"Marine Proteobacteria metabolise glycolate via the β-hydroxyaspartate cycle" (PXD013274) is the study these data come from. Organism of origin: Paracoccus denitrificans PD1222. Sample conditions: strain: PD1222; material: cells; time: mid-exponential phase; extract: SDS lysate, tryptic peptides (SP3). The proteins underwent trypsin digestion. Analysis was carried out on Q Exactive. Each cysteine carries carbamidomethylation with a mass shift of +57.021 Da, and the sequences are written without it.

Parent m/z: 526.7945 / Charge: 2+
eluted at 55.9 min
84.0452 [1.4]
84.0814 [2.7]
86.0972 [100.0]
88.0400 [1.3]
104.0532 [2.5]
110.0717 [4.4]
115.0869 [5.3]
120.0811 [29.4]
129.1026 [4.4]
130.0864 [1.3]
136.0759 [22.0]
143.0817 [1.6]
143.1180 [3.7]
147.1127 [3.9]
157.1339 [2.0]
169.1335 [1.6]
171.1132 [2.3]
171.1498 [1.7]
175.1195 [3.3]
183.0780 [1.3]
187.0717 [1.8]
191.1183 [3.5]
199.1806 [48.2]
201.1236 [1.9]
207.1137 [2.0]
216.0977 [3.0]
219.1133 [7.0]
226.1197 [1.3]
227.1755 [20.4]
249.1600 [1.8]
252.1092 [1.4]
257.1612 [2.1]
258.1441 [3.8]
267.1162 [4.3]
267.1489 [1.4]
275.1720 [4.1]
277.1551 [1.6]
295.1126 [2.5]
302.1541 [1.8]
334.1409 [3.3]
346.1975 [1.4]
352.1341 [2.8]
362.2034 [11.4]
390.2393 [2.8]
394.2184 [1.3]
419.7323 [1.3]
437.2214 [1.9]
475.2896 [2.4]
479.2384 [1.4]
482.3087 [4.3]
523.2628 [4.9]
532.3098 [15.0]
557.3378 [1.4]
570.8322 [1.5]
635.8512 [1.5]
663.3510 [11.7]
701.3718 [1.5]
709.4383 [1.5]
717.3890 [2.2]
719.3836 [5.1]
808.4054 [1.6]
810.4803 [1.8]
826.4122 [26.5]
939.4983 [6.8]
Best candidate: ILYMGLSQK
Match confidence: secure
Monoisotopic mass: 1051.5736 Da; Precursor error: +0.8 ppm; Intensity explained: 75%; Cleavages seen: 8 of 8; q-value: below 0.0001; Organism: Paracoccus denitrificans; Measured neutral mass: 1051.574 Da
Annotated peaks:
84.0452 [1.4] immonium Q-17
84.0814 [2.7] immonium K-17
86.0972 [100.0] immonium L/I
88.0400 [1.3] ?
104.0532 [2.5] immonium M
110.0717 [4.4] ?
115.0869 [5.3] ?
120.0811 [29.4] ?
129.1026 [4.4] y1-18
130.0864 [1.3] y1-17
136.0759 [22.0] immonium Y
143.0817 [1.6] ?
143.1180 [3.7] int(GL-28)
147.1127 [3.9] y1
157.1339 [2.0] ?
169.1335 [1.6] ?
171.1132 [2.3] int(GL)
171.1498 [1.7] ?
175.1195 [3.3] ?
183.0780 [1.3] ?
187.0717 [1.8] ?
191.1183 [3.5] ?
199.1806 [48.2] a2
201.1236 [1.9] int(LS)
207.1137 [2.0] ?
216.0977 [3.0] int(SQ)
219.1133 [7.0] ?
226.1197 [1.3] ?
227.1755 [20.4] b2
249.1600 [1.8] int(LY-28)
252.1092 [1.4] ?
257.1612 [2.1] y2-18
258.1441 [3.8] y2-17
267.1162 [4.3] int(YM-28)
267.1489 [1.4] ?
275.1720 [4.1] y2
277.1551 [1.6] int(LY)
295.1126 [2.5] int(YM)
302.1541 [1.8] int(MGL)
334.1409 [3.3] ?
346.1975 [1.4] ?
352.1341 [2.8] int(YMG)
362.2034 [11.4] y3
390.2393 [2.8] b3
394.2184 [1.3] ?
419.7323 [1.3] ?
437.2214 [1.9] ?
475.2896 [2.4] y4
479.2384 [1.4] ?
482.3087 [4.3] ?
523.2628 [4.9] ?
532.3098 [15.0] y5
557.3378 [1.4] ?
570.8322 [1.5] ?
635.8512 [1.5] ?
663.3510 [11.7] y6
701.3718 [1.5] ?
709.4383 [1.5] ?
717.3890 [2.2] ?
719.3836 [5.1] ?
808.4054 [1.6] y7-18
810.4803 [1.8] ?
826.4122 [26.5] y7
939.4983 [6.8] y8